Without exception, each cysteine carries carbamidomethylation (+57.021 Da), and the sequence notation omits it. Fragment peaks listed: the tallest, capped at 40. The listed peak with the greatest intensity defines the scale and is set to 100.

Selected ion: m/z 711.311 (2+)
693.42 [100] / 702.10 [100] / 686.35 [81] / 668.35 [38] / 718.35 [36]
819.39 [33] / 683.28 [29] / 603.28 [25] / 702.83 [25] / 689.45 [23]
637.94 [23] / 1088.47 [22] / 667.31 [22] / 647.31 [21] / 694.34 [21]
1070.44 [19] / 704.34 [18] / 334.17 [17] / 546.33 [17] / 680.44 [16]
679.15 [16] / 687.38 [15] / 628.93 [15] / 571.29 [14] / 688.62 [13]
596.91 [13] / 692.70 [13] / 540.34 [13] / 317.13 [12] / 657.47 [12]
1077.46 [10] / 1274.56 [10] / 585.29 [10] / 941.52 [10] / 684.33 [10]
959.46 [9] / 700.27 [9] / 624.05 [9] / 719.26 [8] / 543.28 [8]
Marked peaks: [(317.13, "a3 or y2-17"), (334.17, "y2"), (546.33, "y4-18"), (585.29, "b5-18"), (603.28, "b5"), (637.94, "b11^2+ or y11-18^2+"), (686.35, "b6-18"), (687.38, "b6-18 13C"), (702.10, "parent-18^2+"), (704.34, "b6"), (718.35, "y6"), (719.26, "y6 13C"), (819.39, "y7"), (941.52, "b9-18"), (959.46, "b9"), (1070.44, "b10-18"), (1077.46, "y9"), (1088.47, "b10"), (1274.56, "b11")]
What it could be:
1) ESKEETPGTEWE [near certain]
Modified residues: none | Bonds covered: 6 of 11 | Termini: one end was not made by the enzyme | Order taken from the database: E1-K3, P7-T9

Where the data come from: Sample conditions: run type: standard; material: synthetic tryptic peptide pool. Run on Orbitrap Fusion ETD, fragmented with CID. Fragments were measured at unit resolution, so match them within 0.5 m/z. Origin: chemical peptide synthesis.